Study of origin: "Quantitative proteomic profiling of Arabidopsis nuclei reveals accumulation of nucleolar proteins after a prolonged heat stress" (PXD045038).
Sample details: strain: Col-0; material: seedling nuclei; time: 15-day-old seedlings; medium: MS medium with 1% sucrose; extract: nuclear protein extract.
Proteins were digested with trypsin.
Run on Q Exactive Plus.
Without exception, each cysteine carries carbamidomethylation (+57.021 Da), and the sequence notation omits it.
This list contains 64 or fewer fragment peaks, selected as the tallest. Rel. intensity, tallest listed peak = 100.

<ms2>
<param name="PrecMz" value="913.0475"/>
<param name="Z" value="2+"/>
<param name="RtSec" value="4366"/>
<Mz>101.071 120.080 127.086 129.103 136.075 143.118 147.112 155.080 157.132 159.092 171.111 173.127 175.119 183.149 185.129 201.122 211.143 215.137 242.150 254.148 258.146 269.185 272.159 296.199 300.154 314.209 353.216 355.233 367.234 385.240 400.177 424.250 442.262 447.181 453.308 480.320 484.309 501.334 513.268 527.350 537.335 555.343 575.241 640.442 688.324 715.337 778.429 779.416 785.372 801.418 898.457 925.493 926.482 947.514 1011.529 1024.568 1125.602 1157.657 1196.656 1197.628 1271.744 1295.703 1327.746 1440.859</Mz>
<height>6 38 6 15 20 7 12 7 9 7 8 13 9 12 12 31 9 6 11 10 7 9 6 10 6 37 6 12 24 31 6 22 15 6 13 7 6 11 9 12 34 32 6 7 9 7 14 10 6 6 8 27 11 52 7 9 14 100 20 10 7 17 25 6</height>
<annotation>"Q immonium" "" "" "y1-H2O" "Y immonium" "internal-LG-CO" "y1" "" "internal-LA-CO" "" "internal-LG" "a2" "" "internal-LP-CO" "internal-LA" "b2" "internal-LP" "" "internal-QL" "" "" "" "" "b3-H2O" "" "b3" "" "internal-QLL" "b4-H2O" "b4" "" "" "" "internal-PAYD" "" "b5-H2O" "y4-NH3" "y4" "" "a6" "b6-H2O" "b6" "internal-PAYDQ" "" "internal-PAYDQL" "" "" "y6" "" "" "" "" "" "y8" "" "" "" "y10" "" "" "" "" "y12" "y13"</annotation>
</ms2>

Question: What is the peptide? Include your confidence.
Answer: SLLALGLPIPAYDQLLK (99%)

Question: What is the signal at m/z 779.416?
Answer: What appears at m/z 779.416 is y6, namely the last 6 residues (YDQLLK), charge 1+.